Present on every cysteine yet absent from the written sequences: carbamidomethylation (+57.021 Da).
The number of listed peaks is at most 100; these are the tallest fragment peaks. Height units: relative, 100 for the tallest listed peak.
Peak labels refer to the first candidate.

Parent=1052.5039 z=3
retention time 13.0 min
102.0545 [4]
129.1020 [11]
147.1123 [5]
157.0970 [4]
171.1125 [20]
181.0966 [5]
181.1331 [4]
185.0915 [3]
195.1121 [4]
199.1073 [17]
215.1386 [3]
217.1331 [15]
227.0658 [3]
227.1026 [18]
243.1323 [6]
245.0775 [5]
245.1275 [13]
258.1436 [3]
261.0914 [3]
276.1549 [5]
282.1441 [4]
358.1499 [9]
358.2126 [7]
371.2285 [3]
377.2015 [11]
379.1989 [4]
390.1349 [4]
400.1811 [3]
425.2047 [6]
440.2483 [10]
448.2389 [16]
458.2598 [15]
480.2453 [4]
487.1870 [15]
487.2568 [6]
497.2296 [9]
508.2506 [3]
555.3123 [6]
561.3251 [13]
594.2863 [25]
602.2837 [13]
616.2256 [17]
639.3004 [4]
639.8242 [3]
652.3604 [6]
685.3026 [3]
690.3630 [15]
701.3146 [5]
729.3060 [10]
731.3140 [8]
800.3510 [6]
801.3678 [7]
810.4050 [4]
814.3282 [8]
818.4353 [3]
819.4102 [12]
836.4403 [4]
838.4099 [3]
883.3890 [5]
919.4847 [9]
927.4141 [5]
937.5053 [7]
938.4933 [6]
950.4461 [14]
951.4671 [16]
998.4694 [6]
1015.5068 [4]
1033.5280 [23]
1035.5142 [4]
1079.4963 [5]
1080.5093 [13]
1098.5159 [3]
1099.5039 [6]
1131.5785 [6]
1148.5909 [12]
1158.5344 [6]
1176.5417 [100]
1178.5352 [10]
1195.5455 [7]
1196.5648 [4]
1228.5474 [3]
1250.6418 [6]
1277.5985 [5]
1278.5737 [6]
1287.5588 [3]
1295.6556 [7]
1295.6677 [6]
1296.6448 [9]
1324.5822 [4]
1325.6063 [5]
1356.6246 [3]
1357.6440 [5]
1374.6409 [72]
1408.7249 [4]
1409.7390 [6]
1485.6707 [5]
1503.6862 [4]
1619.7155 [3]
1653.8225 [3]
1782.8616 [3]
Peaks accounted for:
147.1123 → y1
276.1549 → y2
377.2015 → y3
448.2389 → y4
561.3251 → y5
690.3630 → y6
819.4102 → y7
950.4461 → y8
1079.4963 → y9
1176.5417 → y10
1277.5985 → y11
639.3004 → y11^2
1374.6409 → y12
1503.6862 → y13
371.2285 → b3
458.2598 → b4
555.3123 → b5
652.3604 → b6
836.4403 → b8
937.5053 → b9
1148.5909 → b11
1295.6677 → b12
129.1020 → y1-18
258.1436 → y2-18
1158.5344 → y10-18
1356.6246 → y12-18
1485.6707 → y13-18
440.2483 → b4-18
818.4353 → b8-18
919.4847 → b9-18
1033.5280 → b10-18
639.8242 → b12-17^2
157.0970 → internal-SP-28
171.1125 → internal-PT-28
181.0966 → internal-PT-18
185.0915 → internal-SP
195.1121 → internal-PP
199.1073 → internal-PT
215.1386 → internal-LE-28
217.1331 → internal-PF-28
227.0658 → internal-ED-18
227.1026 → internal-EP
243.1323 → internal-LE
245.0775 → internal-ED
245.1275 → internal-PF
261.0914 → internal-EM
282.1441 → internal-SPP
358.2126 → internal-PFL
379.1989 → internal-SPPP
390.1349 → internal-EME
400.1811 → internal-PSTN
425.2047 → internal-EPTP
480.2453 → internal-PPPST
487.1870 → internal-PEME
487.2568 → internal-PFLE
594.2863 → internal-PPPSTN
602.2837 → internal-PFLED
616.2256 → internal-PEMEE
729.3060 → internal-PEMEEL
102.0545 → immonium E
Possible identities:
1) KLESPPPSTNPFLEDEPTPEMEELATEK - 0.99
Modifications: none | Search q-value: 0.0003 | Residues whose order the peaks leave open: K1-E3, P7-S8, N10-P11, L13-D15

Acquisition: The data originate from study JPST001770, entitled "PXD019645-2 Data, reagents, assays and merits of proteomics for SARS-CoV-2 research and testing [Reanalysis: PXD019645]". The protease here was trypsin. MS instrument: Orbitrap Fusion Lumos.